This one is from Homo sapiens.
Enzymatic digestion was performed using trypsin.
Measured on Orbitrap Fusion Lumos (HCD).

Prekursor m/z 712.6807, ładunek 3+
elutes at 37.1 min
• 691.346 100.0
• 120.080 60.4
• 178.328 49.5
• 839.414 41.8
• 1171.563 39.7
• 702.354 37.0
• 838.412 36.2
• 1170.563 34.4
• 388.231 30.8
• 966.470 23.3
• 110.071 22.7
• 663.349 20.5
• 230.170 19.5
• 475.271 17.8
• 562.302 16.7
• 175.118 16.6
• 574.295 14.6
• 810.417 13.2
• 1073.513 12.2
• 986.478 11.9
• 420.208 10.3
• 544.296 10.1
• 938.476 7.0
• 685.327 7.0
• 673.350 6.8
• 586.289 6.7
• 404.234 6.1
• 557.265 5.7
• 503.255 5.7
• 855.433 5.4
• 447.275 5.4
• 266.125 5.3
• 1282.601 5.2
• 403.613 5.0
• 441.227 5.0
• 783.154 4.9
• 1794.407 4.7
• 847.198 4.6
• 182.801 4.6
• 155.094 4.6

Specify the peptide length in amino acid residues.
Residue count: 17.

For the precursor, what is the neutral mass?
Neutral mass: 2135.020 Da; formula: (m/z − 1.00728) × 3.

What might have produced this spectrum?
- (+229.16)-SSASEFQPSFHQADNVR - 99%

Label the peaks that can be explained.
175.12  y1
388.23  y3
503.26  y4
574.30  y5
702.35  y6
839.41  y7
420.21  y7^2+
986.48  y8
1073.51  y9
1170.56  y10
404.23  b2
475.27  b3
562.30  b4
691.35  b5
838.41  b6
966.47  b7
557.27  y5-17
685.33  y6-17
544.30  b4-18
447.28  a3
663.35  a5
810.42  a6
938.48  a7
266.13  internal-HQ
110.07  Imm-H
120.08  Imm-F
230.17  tag ion
1171.56  y10 isotope

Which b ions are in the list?
b2, b3, b4, b5, b6 and b7.

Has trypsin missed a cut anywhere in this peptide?
No missed sites.